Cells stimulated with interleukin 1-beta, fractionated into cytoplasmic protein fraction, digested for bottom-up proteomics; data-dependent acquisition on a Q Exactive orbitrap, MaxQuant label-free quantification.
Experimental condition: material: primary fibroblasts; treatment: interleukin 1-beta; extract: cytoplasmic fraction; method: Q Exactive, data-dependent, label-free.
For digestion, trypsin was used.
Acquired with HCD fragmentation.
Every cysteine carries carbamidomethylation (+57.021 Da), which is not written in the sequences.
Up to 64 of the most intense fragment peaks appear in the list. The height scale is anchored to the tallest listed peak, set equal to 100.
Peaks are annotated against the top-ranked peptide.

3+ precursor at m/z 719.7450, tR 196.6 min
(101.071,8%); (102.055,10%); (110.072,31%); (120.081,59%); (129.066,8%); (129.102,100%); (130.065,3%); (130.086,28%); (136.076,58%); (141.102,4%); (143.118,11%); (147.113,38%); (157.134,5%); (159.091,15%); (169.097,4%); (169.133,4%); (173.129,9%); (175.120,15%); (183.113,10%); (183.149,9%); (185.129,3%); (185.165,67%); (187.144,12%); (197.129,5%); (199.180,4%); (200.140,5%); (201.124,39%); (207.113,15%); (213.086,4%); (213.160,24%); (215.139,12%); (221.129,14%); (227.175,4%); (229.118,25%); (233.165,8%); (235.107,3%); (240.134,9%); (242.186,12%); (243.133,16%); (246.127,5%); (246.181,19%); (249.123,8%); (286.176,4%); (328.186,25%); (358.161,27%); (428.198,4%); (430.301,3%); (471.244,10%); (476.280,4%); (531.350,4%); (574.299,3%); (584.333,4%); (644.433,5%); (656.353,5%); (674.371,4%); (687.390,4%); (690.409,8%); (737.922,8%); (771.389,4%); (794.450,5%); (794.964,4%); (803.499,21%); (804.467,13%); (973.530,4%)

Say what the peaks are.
[(147.11, "y1 +K"), (246.18, "y2 +V"), (430.30, "y4 +AI"), (531.35, "y5 +T"), (644.43, "y6 +L"), (804.47, "y7 +C"), (737.92, "y13++"), (794.45, "y14++ +L"), (213.16, "b2 +VL"), (328.19, "b3 +D"), (129.10, "y1-H2O"), (130.09, "y1-NH3"), (185.17, "a2"), (286.18, "LTA internal"), (358.16, "DLE internal"), (471.24, "LDLE internal"), (102.06, "immonium E")]

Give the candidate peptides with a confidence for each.
VLDLELKGDIEKCLTAIVK
Confidence in the match: confident

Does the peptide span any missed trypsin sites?
Cleavage was missed after K7 and K12, for a total of 2.

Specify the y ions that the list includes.
y1, y2, y4, y5, y6, y7, y13 and y14.

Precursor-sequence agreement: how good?
Error in ppm: +0.2 (calculated m/z 719.7448).